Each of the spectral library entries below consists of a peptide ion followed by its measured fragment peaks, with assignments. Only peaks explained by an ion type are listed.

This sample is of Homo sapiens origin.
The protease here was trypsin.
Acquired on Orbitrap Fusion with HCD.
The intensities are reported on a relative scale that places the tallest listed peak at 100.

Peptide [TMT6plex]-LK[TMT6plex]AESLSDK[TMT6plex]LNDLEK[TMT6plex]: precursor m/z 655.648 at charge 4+
<pre>
230.170 [100%] cleaved tag
315.259 [5%] a(1)
343.255 [9%] b(1)
350.759 [7%] b(2) 2+
376.275 [47%] y(1)
450.798 [11%] b(4) 2+
494.317 [8%] b(5) 2+
505.317 [16%] y(2)
550.855 [5%] b(6) 2+
554.013 [7%] b(9) 3+
618.401 [28%] y(3)
651.396 [8%] parent-NH3 4+
651.643 [6%] parent-NH3 4+ M+1
651.887 [23%] b(8) 2+
659.412 [16%] y(7) 2+
668.064 [24%] b(12) 3+
733.436 [8%] y(4)
847.473 [12%] y(5)
860.492 [5%] y(11) 2+
960.544 [10%] y(6)
</pre>
Confidence in the match: 0.99